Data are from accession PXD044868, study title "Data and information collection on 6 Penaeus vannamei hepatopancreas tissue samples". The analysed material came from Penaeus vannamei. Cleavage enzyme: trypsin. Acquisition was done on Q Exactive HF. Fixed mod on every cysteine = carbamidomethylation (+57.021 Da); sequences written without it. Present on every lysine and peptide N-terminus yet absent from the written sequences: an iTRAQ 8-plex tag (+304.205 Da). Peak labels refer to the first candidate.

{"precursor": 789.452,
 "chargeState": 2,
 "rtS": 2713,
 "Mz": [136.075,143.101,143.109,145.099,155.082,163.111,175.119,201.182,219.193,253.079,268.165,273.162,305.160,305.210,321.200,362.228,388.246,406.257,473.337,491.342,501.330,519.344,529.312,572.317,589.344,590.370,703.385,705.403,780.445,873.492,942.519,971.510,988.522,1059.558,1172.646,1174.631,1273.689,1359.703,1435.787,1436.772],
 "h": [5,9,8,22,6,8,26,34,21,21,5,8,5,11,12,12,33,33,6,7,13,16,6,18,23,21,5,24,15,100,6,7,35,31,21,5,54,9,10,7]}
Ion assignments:
| m/z | ion |
|---|---|
| 175.119 | y1 +R |
| 589.344 | y5 |
| 703.385 | y6 +N |
| 873.492 | y8 +GL |
| 988.522 | y9 +N(deam) |
| 1059.558 | y10 +A |
| 1172.646 | y11 +I |
| 406.257 | b1 +T |
| 519.344 | b2 +I |
| 590.370 | b3 +A |
| 705.403 | b4 +N(deam) |
| 305.160 | y2-NH3 |
| 572.317 | y5-NH3 |
| 971.510 | y9-NH3 |
| 501.330 | b2-H2O |
| 491.342 | a2 |
| 780.445 | parent-H2O++ |
| 155.082 | int(PG) |
| 268.165 | int(PGL) |
| 305.210 | tag ion |
Putative IDs:
1. TIAN(deam)GLNPGLFR 0.99
Mods: deamidation on N4
Formula: C64[13C]7H116N19[15N]O20
Theoretical neutral mass: 1576.8880 Da
Explained intensity: 59%
Bonds covered: 7 of 11
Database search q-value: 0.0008
Neutral mass: 1576.889 Da
Stretches of unproven order: G5-L6, P8-F11